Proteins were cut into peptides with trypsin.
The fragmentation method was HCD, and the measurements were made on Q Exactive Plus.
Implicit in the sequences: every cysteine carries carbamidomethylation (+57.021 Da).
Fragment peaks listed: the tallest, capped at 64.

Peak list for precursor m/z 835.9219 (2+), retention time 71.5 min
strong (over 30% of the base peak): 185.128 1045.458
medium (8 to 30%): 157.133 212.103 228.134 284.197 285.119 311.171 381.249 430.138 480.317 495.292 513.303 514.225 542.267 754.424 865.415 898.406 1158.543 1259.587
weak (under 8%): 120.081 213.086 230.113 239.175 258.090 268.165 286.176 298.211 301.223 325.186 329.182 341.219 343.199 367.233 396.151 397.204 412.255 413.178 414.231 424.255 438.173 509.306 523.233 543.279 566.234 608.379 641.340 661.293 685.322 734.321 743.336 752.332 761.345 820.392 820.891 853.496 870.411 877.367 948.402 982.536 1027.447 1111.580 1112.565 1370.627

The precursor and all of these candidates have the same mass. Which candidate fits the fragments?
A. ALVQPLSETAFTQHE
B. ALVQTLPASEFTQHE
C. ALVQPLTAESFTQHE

B = ALVQTLPASEFTQHE.

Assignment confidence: almost certain, 99%
Fragment ions:
120.081,immonium F
157.133,a2
185.128,b2
212.103,internal-QT-H2O
228.134,internal-VQ
230.113,internal-QT
284.197,b3
285.119,y2
311.171,internal-VQT-H2O
325.186,internal-QTL-H2O
329.182,internal-VQT
341.219,internal-LVQ
343.199,internal-QTL
396.151,y3-NH3
412.255,b4
413.178,y3
495.292,b5-H2O
513.303,b5
514.225,y4
523.233,y9++
608.379,b6-H2O
661.293,y5
685.322,y12-H2O++
877.367,y7
948.402,y8
1027.447,y9-H2O
1045.458,y9
1158.543,y10
1259.587,y11
1370.627,y12-NH3